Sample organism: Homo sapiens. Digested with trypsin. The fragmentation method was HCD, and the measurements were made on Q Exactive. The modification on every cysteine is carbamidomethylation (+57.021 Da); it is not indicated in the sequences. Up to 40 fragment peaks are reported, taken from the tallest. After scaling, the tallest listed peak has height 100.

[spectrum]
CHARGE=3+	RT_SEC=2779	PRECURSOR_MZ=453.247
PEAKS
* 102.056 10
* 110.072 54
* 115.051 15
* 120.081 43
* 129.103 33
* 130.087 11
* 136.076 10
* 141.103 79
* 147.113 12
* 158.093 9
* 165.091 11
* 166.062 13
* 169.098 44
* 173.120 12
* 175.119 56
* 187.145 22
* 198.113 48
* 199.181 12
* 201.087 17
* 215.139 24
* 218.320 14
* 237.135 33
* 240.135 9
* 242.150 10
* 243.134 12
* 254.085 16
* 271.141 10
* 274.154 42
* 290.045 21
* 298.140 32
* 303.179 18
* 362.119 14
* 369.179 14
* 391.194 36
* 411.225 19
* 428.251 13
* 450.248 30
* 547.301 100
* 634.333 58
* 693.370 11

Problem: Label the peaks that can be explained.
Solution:
ion	m/z
y(4)	547.301
a(2)	141.103
y(5)	634.333
y(1)	175.119
b(2)	169.098
imm. F	120.081
y(4)++	274.154
int(PAE)	298.140
y(3)	450.248
int(EL-CO)	215.139
int(PAEL)	411.225
y(2)	303.179
int(AE)	201.087
b(4)	369.179
int(EL)	243.134
imm. E	102.056
y(1)-NH3	158.093
b(3)	240.135

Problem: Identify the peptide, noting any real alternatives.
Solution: APAELK(gg)SPFQR - 99%

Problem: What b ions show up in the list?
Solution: b2, b3 and b4.

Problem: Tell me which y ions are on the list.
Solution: y1, y2, y3, y4 and y5.

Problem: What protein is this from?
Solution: Conserved oligomeric Golgi complex subunit 5 (COG5, Q9UP83), residues 787 to 797.

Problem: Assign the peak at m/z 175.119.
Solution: Identity of m/z 175.119: y(1) - the last residue (R), charge 1+.